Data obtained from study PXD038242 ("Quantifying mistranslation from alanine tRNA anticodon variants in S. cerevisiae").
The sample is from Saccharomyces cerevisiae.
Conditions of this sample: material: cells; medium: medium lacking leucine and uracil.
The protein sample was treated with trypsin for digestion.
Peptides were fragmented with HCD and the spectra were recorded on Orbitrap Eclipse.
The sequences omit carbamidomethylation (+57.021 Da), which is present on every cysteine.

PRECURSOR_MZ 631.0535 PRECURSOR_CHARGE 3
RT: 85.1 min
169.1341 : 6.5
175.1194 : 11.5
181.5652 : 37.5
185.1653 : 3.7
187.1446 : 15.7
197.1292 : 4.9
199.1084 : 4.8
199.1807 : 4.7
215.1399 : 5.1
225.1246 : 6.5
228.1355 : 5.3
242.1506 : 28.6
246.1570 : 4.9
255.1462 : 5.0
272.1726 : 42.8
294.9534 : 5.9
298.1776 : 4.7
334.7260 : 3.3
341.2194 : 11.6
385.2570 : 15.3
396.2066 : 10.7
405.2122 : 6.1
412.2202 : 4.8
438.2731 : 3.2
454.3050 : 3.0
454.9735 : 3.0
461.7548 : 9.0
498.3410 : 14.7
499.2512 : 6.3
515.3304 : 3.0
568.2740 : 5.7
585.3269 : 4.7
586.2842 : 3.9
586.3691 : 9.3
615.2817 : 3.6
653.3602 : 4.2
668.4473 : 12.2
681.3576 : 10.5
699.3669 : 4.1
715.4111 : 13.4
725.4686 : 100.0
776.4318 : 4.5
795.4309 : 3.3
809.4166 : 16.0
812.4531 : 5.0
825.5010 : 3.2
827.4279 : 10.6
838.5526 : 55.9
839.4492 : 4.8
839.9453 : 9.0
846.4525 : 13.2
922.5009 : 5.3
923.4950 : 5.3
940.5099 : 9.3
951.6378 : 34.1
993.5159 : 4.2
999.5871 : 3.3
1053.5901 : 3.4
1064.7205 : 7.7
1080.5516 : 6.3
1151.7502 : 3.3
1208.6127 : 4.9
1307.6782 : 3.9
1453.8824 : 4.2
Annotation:
y1	175.1194
y2	272.1726
y3	385.2570
y4	498.3410
y5	668.4473
y5^2+	334.7260
y6	725.4686
y7	838.5526
y8	951.6378
y9	1064.7205
y10	1151.7502
y13	1453.8824
y15^2+	825.5010
b2	242.1506
b4	438.2731
b6	653.3602
b8	827.4279
b9	940.5099
b10	1053.5901
y2-NH3	255.1462
b2-NH3	225.1246
b8-H2O	809.4166
b8-H2O^2+	405.2122
b9-H2O	922.5009
b9-H2O^2+	461.7548
internal PV-CO	169.1341
internal PV	197.1292
internal GK[+42.0106]	228.1355
internal PVT	298.1776
internal LGK[+42.0106]	341.2194
internal PVTN	412.2202
internal LLGK[+42.0106]	454.3050
internal PVTNS	499.2512
internal PVTNSS	586.2842
Best hit: AK[+42.0106]PVTNSSILLGK[+42.0106]ILPR (90%)
Elemental formula: C86H151N23O24; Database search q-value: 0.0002; Protein match: Exosome complex exonuclease RRP6 (RRP6, Q12149); Protein positions: 562-578; Organism: Saccharomyces cerevisiae